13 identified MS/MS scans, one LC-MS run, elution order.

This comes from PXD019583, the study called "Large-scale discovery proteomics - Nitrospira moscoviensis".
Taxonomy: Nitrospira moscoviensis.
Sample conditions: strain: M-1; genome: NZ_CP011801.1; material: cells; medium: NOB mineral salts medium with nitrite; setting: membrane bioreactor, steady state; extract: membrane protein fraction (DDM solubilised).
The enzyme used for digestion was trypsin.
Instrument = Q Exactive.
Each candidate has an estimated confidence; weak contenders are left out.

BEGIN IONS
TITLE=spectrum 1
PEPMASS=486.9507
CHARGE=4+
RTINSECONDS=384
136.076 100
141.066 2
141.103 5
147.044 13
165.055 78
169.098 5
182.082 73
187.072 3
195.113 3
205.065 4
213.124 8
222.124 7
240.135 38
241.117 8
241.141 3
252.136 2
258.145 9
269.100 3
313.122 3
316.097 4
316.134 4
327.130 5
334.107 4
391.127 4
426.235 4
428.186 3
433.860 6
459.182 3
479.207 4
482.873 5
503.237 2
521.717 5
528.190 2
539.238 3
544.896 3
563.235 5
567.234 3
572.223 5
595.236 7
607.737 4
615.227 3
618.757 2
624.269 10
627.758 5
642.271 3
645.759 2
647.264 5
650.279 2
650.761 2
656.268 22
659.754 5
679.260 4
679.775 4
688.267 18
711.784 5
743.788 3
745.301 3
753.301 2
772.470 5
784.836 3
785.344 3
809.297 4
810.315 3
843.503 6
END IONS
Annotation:
182.08: y1 +Y
313.12: y2 +M
258.15: b2 +KE
426.24: b4 +PA
433.86: b13 3+
482.87: b14 3+ +M(ox)
544.90: b16 3+ +EG
240.14: b2-H2O
241.12: b2-NH3
169.10: b3-H2O 2+
187.07: int EG
205.07: int M(ox)G
316.10: int GM(ox)E-H2O
316.13: int PAM(ox)
334.11: int GM(ox)E
391.13: int GM(ox)EG
567.23: int PAM(ox)GGH
136.08: imm(Y)
Likeliest peptide: KEPAM(ox)GGHGHSHGM(ox)EGMY
Chance of being right: 85%
Formula: C79H117N25O27S3
Precursor mass error: +1.2 ppm
Protein: Chaperonin GroEL (groEL, A0A0K2G9S5)
Order not fixed by the main ion series: K1-E2, P3-A4, M5-G13, E15-G16

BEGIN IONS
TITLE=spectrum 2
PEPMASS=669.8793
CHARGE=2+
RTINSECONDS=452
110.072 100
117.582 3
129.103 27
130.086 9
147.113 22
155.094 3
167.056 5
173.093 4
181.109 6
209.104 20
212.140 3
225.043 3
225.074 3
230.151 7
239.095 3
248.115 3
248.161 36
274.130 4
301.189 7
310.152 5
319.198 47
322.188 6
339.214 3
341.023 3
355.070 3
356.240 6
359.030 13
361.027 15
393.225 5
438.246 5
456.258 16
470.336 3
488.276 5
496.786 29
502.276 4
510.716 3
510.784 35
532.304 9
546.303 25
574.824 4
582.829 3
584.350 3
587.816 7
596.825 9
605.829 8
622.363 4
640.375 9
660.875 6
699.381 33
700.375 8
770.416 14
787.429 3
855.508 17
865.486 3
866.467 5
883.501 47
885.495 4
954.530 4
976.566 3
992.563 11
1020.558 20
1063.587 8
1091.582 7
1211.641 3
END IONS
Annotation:
147.11: y1 +K
248.16: y2 +T
319.20: y3 +A
456.26: y4 +H
640.38: y6 +AL
605.83: y11 2+
356.24: b3 +KAR
584.35: b5 +VE
699.38: b6 +D
770.42: b7 +A
883.50: b8 +L
1020.56: b9 +H
510.78: b9 2+
546.30: b10 2+ +A
596.83: b11 2+ +T
129.10: y1-H2O
130.09: y1-NH3
230.15: y2-H2O
301.19: y3-H2O
438.25: y4-H2O
622.36: y6-H2O
339.21: b3-NH3
865.49: b8-H2O
866.47: b8-NH3
587.82: b11-H2O 2+
855.51: a8
992.56: a9
660.88: parent-H2O 2+
173.09: int AT
181.11: int HA-CO
209.10: int HA
310.15: int HAT
322.19: int ALH
393.23: int ALHA
110.07: imm(H)
Likeliest peptide: KARVEDALHATK
Chance of being right: 99%
Formula: C57H99N19O18
Precursor mass error: +1.9 ppm
Protein: Chaperonin GroEL (groEL, A0A0K2G9S5)
Order not fixed by the main ion series: A2-R3, V4-E5

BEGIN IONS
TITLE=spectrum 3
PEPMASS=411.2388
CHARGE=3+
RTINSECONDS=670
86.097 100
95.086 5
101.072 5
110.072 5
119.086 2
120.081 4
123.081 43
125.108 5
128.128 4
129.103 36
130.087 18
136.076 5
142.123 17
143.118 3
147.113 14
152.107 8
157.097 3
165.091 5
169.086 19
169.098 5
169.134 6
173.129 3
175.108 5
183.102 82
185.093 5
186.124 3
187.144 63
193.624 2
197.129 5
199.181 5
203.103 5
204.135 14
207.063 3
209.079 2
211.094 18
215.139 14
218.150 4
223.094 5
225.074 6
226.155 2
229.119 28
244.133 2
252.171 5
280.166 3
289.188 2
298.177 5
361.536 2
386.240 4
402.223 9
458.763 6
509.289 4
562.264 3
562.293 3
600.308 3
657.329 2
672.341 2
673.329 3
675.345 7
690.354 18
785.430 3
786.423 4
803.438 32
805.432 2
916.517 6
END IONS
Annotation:
147.11: y1 +K
204.14: y2 +G
690.35: y7
803.44: y8 +I
402.22: y8 2+
916.52: y9 +I
458.76: y9 2+
509.29: y10 2+ +T
215.14: b2 +LT
129.10: y1-H2O
130.09: y1-NH3
186.12: y2-H2O
672.34: y7-H2O
673.33: y7-NH3
785.43: y8-H2O
197.13: b2-H2O
298.18: b3-H2O
187.14: a2
175.11: int TT-CO
185.09: int TT-H2O
203.10: int TT
86.10: imm(L/I)
Likeliest peptide: LTTIIGRSGEGK
Chance of being right: 99%
Formula: C52H94N16O18
Precursor mass error: +1.1 ppm
Protein: Toluene transporter subunit: ATP-binding component of ABC superfamily (yrbF, A0A0K2G874)
Order not fixed by the main ion series: L1-T2, G6-E10

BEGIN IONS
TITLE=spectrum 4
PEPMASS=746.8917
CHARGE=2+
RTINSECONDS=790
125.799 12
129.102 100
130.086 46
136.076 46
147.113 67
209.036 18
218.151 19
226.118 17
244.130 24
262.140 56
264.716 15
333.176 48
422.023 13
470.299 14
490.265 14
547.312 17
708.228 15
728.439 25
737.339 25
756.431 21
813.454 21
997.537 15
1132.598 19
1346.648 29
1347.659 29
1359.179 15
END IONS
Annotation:
147.11: y1 +K
262.14: y2 +D
333.18: y3 +A
737.34: y7
756.43: b8
813.45: b9 +G
997.54: b11 +PS
1346.65: b14 +YAD
129.10: y1-H2O
130.09: y1-NH3
244.13: y2-H2O
490.27: b11-H2O 2+
728.44: a8
136.08: imm(Y)
1347.66: b14 13C
Likeliest peptide: IGTTGRGIGPSYADK
Chance of being right: 90%
Formula: C64H105N19O22
Precursor mass error: +0.5 ppm
Protein: Adenylosuccinate synthetase (purA, A0A0K2GHK8)
Order not fixed by the main ion series: I1-I8, P10-S11

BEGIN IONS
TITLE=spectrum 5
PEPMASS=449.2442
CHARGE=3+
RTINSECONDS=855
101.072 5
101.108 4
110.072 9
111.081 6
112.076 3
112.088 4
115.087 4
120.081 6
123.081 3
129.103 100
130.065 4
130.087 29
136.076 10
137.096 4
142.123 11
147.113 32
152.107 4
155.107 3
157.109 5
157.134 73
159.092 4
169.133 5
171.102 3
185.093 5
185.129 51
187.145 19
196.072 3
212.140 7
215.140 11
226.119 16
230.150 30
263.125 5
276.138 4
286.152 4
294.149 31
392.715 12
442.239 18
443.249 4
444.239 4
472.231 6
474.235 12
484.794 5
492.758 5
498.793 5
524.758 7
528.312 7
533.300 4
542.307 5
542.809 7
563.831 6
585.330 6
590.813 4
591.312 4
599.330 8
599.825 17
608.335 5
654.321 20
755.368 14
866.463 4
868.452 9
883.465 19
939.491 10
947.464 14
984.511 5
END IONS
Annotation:
147.11: y1 +K
294.15: y2 +M(ox)
947.46: y8
474.24: y8 2+
524.76: y9 2+ +T
185.13: b2 +IA
129.10: y1-H2O
130.09: y1-NH3
230.15: y2-CH4SO
276.14: y2-H2O
883.47: y8-CH4SO
442.24: y8-CH4SO 2+
984.51: y9-CH4SO
492.76: y9-CH4SO 2+
157.13: a2
654.32: int PDRAVD
101.11: imm(K)
112.09: imm(R-NH3)
Likeliest peptide: IALTPDRAVDM(ox)K
Chance of being right: 90%
Formula: C57H100N16O19S
Precursor mass error: +2.7 ppm
Protein: Pyruvate, phosphate dikinase (ppdK, A0A0K2GF53)
Order not fixed by the main ion series: I1-A2, P5-D10

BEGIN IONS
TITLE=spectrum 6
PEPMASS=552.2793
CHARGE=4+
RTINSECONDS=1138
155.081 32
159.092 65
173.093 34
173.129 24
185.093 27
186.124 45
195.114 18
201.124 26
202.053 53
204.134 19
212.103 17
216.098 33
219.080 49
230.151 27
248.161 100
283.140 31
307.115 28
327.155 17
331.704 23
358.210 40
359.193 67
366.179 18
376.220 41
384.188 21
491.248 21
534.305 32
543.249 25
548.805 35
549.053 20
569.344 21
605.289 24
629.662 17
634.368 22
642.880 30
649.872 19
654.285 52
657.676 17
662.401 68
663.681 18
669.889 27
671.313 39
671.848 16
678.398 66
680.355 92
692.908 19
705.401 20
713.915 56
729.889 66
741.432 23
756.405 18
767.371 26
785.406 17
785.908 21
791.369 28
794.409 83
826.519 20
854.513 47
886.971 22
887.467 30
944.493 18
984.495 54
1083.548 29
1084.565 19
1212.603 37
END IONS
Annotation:
248.16: y2 +TK
376.22: y3 +Q
491.25: y4 +D
605.29: y5 +N
791.37: y6 +W
680.36: y11 2+
729.89: y12 2+ +V
794.41: y13 2+ +E
886.97: y15 2+ +GK
629.66: y16 3+ +N
219.08: b2 +AM(ox)
230.15: y2-H2O
358.21: y3-H2O
359.19: y3-NH3
671.85: y11-NH3 2+
785.41: y13-H2O 2+
155.08: b2-CH4SO
159.09: imm(W)
785.91: y13-H2O 2+ 13C
887.47: y15 2+ 13C
Likeliest peptide: AM(ox)TNGKEVGLRLEWNDQTK
Chance of being right: 99%
Formula: C93H152N28O32S
Precursor mass error: +1.5 ppm
Protein: Putative Nitrite oxidoreductase, membrane subunit (NITMOv2_3624, A0A0K2GGE5)
Order not fixed by the main ion series: A1-M2, G5-K6, G9-E13, T18-K19

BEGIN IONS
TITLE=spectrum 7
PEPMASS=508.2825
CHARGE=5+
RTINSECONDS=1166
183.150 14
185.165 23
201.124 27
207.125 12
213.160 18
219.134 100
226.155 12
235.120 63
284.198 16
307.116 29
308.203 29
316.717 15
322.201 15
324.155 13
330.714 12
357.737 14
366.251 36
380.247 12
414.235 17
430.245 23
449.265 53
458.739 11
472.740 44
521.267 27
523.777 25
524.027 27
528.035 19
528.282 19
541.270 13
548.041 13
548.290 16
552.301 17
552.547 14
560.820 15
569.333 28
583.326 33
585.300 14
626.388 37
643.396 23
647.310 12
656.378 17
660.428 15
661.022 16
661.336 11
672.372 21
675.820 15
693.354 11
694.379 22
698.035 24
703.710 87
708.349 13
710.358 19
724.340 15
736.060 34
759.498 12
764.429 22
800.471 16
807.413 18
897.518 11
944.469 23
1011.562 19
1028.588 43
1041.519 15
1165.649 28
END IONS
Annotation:
219.13: y2 +SL
660.43: b5
330.71: b5 2+
380.25: b6 2+ +V
1028.59: b9 +GPD
1165.65: b10 +H
583.33: b10 2+
703.71: b18 3+
736.06: b19 3+ +P
201.12: y2-H2O
643.40: b5-NH3
322.20: b5-NH3 2+
1011.56: b9-NH3
324.16: int PEP
Likeliest peptide: KLRVYVGPDHPHQAQRPEPISL
Chance of being right: 90%
Formula: C114H181N35O31
Precursor mass error: +3.9 ppm
Protein: Large ribosomal subunit protein uL13 (rplM, A0A0K2GC42)
Order not fixed by the main ion series: K1-Y5, G7-D9, P11-E18, S21-L22

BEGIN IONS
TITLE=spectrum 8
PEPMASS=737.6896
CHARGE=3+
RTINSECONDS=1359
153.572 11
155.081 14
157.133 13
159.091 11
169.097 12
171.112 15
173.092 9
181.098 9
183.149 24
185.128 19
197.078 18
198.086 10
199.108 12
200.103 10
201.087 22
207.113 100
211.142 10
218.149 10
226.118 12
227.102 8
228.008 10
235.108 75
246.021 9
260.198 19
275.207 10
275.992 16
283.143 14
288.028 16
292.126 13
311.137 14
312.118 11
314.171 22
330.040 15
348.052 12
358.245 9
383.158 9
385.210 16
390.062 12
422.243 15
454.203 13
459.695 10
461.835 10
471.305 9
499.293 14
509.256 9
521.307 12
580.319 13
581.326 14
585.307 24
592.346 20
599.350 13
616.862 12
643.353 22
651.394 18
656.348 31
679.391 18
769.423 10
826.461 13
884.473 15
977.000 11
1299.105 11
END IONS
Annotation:
275.21: y2 +KK
422.24: y3 +M(ox)
585.31: y4 +Y
656.35: y5 +A
769.42: y6 +L
235.11: b2 +YA
358.25: y3-CH4SO
521.31: y4-CH4SO
592.35: y5-CH4SO
207.11: a2
Likeliest peptide: YAVDNKM(ox)NVDEFLAYM(ox)KK
Chance of being right: 90%
Formula: C98H151N23O31S2
Precursor mass error: +3.7 ppm
Protein: ATP citrate lyase, alpha subunit (aclA, A0A0K2G940)
Order not fixed by the main ion series: Y1-A2, V3-F12

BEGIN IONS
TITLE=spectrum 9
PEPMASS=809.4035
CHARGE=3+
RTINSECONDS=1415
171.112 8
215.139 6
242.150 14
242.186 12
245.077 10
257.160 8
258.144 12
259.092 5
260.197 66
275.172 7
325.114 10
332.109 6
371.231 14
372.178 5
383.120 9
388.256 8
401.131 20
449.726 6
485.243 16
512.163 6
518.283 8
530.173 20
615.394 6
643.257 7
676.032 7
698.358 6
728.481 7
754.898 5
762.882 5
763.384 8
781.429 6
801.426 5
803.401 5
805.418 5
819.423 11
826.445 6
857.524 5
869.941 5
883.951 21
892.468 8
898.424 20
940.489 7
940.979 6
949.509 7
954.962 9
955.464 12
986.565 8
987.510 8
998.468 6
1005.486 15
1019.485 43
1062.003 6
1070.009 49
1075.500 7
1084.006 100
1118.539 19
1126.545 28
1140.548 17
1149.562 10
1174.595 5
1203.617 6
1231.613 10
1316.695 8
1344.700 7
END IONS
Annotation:
260.20: y2 +LK
518.28: y4 +EE
892.47: y15 2+
401.13: b4
530.17: b5 +E
643.26: b6 +L
898.42: b16 2+
954.96: b17 2+ +L
1019.49: b18 2+ +E
1084.01: b19 2+ +E
1140.55: b20 2+ +L
242.19: y2-H2O
371.23: y3-H2O
1149.56: y20-NH3 2+
383.12: b4-H2O
512.16: b5-H2O
1075.50: b19-NH3 2+
803.40: parent-H2O 3+
245.08: int DE
259.09: int EE
332.11: int SDE
372.18: int ELE
955.46: b17 2+ 13C
Likeliest peptide: (pyro)-QSSDELAQRGAQQRQELEELK
Chance of being right: 90%
Formula: C99H164N32O39
Precursor mass error: +2.2 ppm
Protein: Putative Tol-Pal system protein YbgF (Modular protein) (NITMOv2_3694, A0A0K2GGL8)
Order not fixed by the main ion series: Q1-D4, A7-E16

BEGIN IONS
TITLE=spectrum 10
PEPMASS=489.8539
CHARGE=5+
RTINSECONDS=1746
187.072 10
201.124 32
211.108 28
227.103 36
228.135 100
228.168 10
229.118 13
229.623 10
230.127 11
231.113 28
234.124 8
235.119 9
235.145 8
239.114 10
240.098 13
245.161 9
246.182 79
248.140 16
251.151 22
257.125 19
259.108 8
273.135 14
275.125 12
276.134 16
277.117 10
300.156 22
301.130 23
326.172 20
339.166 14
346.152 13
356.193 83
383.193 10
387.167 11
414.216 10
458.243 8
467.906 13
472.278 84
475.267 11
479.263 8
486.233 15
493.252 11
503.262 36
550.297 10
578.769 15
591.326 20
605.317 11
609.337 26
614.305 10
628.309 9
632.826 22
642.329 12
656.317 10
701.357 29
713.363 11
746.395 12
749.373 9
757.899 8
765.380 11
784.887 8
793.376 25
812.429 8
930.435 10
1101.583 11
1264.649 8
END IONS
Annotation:
246.18: y2 +VK
472.28: y4 +PE
609.34: y5 +H
746.40: y6 +H
1101.58: y9 +VQQ
1264.65: y10 +Y
632.83: y10 2+
701.36: y11 2+ +H
467.91: y11 3+
757.90: y12 2+ +L
605.32: y15 3+ +ADL
228.14: b2 +VQ
356.19: b3 +Q
503.26: b4 +F
591.33: y5-H2O
493.25: y8-NH3 2+
211.11: b2-NH3
339.17: b3-NH3
486.23: b4-NH3
713.36: b12-H2O 2+
475.27: a4
187.07: int AD
201.12: int DL-CO
227.10: int PE
229.12: int DL
235.12: int HP
248.14: int QF-CO
251.15: int LH
257.13: int QQ
259.11: int FE-H2O
273.14: int HY-CO
275.13: int HH
276.13: int QF
277.12: int FE
300.16: int ADL
301.13: int HY
326.17: int PEV
414.22: int LHY
479.26: int DLLH
Likeliest peptide: VQQFEADLLHYVQQHHPEVK
Chance of being right: 99%
Formula: C111H165N31O32
Precursor mass error: +3.8 ppm
Protein: ATP synthase subunit alpha (atpA, A0A0K2G725)
Order not fixed by the main ion series: V1-Q2, A6-L8, V12-Q14, P17-E18, V19-K20

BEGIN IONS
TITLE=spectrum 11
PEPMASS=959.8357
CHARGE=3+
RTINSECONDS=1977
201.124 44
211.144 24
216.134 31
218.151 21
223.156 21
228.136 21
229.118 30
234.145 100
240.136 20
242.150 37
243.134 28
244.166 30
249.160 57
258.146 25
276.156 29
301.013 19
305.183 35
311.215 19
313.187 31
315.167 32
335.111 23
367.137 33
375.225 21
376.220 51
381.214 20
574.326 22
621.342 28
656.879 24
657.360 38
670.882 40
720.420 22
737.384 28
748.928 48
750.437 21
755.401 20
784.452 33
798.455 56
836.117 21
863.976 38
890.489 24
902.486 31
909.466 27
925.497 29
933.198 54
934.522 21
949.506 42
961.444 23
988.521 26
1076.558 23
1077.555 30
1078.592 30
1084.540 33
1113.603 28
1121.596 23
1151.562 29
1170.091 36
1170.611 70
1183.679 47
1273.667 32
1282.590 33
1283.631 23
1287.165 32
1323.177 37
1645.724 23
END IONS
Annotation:
234.15: y2 +SK
305.18: y3 +A
376.22: y4 +A
1151.56: y12
1282.59: y13 +M
621.34: b11 2+
670.88: b12 2+ +V
720.42: b13 2+ +V
748.93: b14 2+ +G
798.46: b15 2+ +V
863.98: b16 2+ +M
949.51: b18 2+ +GN
1077.56: b21 2+ +AGQ
1170.09: b23 2+ +AN
1287.17: b25 2+ +YA
216.13: y2-H2O
240.14: int ASV-H2O
258.15: int ASV
Likeliest peptide: (pyro)-QRYGRIVNIASVVGVMGNAGQANYAASK
Chance of being right: 90%
Formula: C124H201N39O38S
Precursor mass error: +4.8 ppm
Protein: 3-oxoacyl-[acyl-carrier-protein] reductase (fabG, A0A0K2G836)
Order not fixed by the main ion series: Q1-S11, G17-N18, A19-Q21, A22-N23, S27-K28

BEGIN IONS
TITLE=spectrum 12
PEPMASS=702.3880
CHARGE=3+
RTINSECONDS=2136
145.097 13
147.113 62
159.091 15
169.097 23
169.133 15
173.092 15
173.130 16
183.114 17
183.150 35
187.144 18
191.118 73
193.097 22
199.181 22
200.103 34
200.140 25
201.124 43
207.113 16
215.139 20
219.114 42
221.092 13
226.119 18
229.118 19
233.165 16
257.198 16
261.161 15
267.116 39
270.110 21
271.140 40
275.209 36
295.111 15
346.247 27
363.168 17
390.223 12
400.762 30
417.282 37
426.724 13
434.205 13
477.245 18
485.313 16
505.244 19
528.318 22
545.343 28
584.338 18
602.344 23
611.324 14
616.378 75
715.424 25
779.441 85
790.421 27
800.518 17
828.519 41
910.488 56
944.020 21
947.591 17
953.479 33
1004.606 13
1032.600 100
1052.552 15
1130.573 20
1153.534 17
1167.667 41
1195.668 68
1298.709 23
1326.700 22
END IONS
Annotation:
147.11: y1 +K
275.21: y2 +K
346.25: y3 +A
417.28: y4 +A
545.34: y5 +Q
616.38: y6 +A
779.44: y7 +Y
390.22: y7 2+
910.49: y8 +M
1130.57: y10 +GY
944.02: y16 2+
219.11: b2 +FA
602.34: b5 +NLR
715.42: b6 +L
828.52: b7 +L
1032.60: b9 +FG
1195.67: b10 +Y
1326.70: b11 +M
257.20: y2-H2O
528.32: y5-NH3
584.34: b5-H2O
191.12: a2
800.52: a7
1004.61: a9
1167.67: a10
1298.71: a11
193.10: int GY-CO
200.10: int AQ
200.14: int AK
221.09: int GY
233.17: int LF-CO
261.16: int LF
267.12: int YM-CO
271.14: int AQA
295.11: int YM
363.17: int YAQ
434.21: int YAQA
Likeliest peptide: FANLRLLFGYMYAQAAKK
Chance of being right: 99%
Formula: C100H153N25O23S
Precursor mass error: +6.2 ppm
Protein: 1,4-alpha-glucan branching enzyme GlgB (glgB, A0A0K2GH17)
Order not fixed by the main ion series: F1-A2, N3-R5

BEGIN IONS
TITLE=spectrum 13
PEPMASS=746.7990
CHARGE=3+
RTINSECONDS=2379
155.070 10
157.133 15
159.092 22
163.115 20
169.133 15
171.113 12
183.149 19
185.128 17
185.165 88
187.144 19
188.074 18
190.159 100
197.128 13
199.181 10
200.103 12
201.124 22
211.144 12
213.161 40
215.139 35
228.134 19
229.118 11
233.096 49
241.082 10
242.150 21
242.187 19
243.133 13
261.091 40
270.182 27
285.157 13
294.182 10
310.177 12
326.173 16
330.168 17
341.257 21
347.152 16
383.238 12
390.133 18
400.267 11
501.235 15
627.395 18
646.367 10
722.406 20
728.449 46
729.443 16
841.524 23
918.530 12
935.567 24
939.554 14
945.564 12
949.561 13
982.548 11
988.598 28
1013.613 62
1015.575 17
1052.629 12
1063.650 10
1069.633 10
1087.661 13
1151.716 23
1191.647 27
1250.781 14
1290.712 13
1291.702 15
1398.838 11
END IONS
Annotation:
400.27: y3 +PRK
627.40: y5 +NL
728.45: y6 +T
841.52: y7 +L
988.60: y8 +F
1087.66: y9 +V
935.57: y16 2+
1013.61: y18 2+ +GV
213.16: b2 +LV
270.18: b3 +G
939.55: b9
1151.72: b11 +LV
1250.78: b12 +V
383.24: y3-NH3
185.17: a2
242.19: a3
Likeliest peptide: LVGVISVRDLVVFLTNLPRK
Chance of being right: 99%
Formula: C104H180N28O26
Precursor mass error: +5.7 ppm
Protein: CBS domain-containing protein (NITMOv2_1775, A0A0K2GB69)
Order not fixed by the main ion series: L1-V2, I5-D9, L10-V11, N16-L17, P18-K20